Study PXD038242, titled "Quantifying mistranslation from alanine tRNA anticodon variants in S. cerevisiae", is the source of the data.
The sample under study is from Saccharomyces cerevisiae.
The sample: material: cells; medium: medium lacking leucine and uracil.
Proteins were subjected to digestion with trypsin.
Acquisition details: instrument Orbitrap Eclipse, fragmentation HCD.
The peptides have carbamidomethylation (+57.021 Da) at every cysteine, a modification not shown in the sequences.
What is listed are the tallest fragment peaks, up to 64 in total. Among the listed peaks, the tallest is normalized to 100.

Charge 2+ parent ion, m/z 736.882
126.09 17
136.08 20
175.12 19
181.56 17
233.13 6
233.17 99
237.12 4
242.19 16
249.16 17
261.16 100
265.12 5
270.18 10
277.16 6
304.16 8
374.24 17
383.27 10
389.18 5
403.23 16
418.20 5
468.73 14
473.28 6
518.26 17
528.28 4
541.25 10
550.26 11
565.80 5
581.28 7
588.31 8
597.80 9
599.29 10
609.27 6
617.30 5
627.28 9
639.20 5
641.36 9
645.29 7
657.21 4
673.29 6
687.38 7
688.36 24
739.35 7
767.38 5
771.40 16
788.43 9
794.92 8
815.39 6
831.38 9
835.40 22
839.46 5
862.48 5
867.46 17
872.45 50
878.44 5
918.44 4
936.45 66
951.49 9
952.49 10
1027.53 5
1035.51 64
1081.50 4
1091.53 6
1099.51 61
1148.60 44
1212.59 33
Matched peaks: 175.12 (y1 +R); 304.16 (y2 +E); 403.23 (y3 +V); 518.26 (y4 +D); 688.36 (y5 +K(+42.01)); 835.40 (y6 +M(+15.99)); 418.20 (y6^2); 936.45 (y7 +T); 468.73 (y7^2); 1099.51 (y8 +Y); 550.26 (y8^2); 1212.59 (y9 +L); 261.16 (b2 +LF); 374.24 (b3 +L); 771.40 (y6-CH4SO); 872.45 (y7-CH4SO); 918.44 (y7-H2O); 1035.51 (y8-CH4SO); 1081.50 (y8-H2O); 541.25 (y8-H2O^2); 1148.60 (y9-CH4SO); 597.80 (y9-H2O^2); 767.38 (b6-H2O); 233.17 (a2); 237.12 (int YT-CO); 249.16 (int LY-CO); 265.12 (int YT); 277.16 (int LY); 126.09 (immonium K(ac)-NH3); 136.08 (immonium Y)
Likeliest peptide: LFLYTM(+15.99)K(+42.01)DVER (0.99)
Modifications: oxidation on M6 and acetylation on K7 | Molecular formula: C67H105N15O20S | Intensity explained: 75% | Bond coverage: 9 of 10 | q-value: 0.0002 | Residues the ladder does not order: L1-F2